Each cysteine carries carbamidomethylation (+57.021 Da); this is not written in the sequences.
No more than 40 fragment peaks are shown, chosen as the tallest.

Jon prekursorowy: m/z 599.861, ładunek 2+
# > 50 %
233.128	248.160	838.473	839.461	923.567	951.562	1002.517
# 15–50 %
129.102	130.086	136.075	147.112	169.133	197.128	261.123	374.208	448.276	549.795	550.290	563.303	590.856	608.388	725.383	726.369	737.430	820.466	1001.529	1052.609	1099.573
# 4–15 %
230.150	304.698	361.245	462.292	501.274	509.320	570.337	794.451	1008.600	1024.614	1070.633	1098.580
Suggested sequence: (+26.02)-RINVVETITK
Match probability: 45%
Alternatives: none
Neutral mass: 1197.707 Da
Interpreted peaks: y1-H2O = 129.102 | y1-NH3 = 130.086 | y1 = 147.112 | y2-H2O = 230.150 | y2 = 248.160 | b5^2 = 304.698 | y3 = 361.245 | y4 = 462.292 | b4 = 509.320 | precursor-H2O^2 = 590.856 | b5 = 608.388 | b6 = 737.430 | b7-H2O = 820.466 | b7 = 838.473 | a8 = 923.567 | b8 = 951.562 | a9 = 1024.614 | b9 = 1052.609

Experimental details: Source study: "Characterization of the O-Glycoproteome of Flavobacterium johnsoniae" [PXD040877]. Sampled organism(s): Flavobacterium johnsoniae UW101. The sample: strain: UW101; extract: SDS-PAGE gel bands, trypsin digest. Digestion: trypsin. Acquisition instrument: Orbitrap Fusion Lumos.